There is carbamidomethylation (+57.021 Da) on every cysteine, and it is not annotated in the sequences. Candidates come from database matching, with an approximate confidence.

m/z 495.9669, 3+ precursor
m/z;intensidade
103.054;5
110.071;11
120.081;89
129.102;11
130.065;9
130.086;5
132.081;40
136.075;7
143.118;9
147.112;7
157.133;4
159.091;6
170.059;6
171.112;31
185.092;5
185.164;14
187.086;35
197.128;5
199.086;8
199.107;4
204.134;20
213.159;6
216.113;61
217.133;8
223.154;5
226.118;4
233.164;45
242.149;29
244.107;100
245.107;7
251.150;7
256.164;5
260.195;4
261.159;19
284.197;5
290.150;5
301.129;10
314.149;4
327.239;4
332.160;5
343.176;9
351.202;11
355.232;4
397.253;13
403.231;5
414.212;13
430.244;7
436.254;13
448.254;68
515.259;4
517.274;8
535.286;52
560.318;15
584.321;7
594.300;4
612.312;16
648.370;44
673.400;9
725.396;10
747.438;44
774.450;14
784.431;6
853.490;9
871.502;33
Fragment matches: 120.081 is imm. F | 233.164 is a2 | 871.502 is y7 | 242.149 is internal-VAA | 261.159 is b2 | 612.312 is internal-PTIYH | 560.318 is y4 | 774.450 is y6 | 414.212 is internal-IYH | 436.254 is y7²⁺ | 397.253 is y3 | 110.071 is imm. H | 129.102 is y1-H2O | 725.396 is internal-PTIYHI | 673.400 is y5 | 853.490 is y7-H2O | 147.112 is y1 | 136.075 is imm. Y | 256.164 is internal-AAL | 284.197 is internal-LVA | 130.086 is y1-NH3 | 515.259 is internal-TIYH | 355.232 is internal-LVAA | 260.195 is y2
Leading candidate: FLVAALPTIYHIK (0.99)
Modified residues: none; Formula: C74H116N16O16; Precursor error: +2.3 ppm; Explained intensity: 36%; Backbone bonds with an ion: 8 of 12; Protein's organism: Mytilus edulis; Residues whose order the peaks leave open: F1-L2, V3-L6

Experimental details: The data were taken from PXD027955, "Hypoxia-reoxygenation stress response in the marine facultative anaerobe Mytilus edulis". This one is from Mytilus edulis. Experimental condition: material: digestive gland mitochondria; extract: phosphoprotein enrichment; treatment: hypoxia-reoxygenation (10 min anoxia, 15 min reoxygenation). Enzymatic digestion was performed using trypsin. Mass spectrometer used: Q Exactive.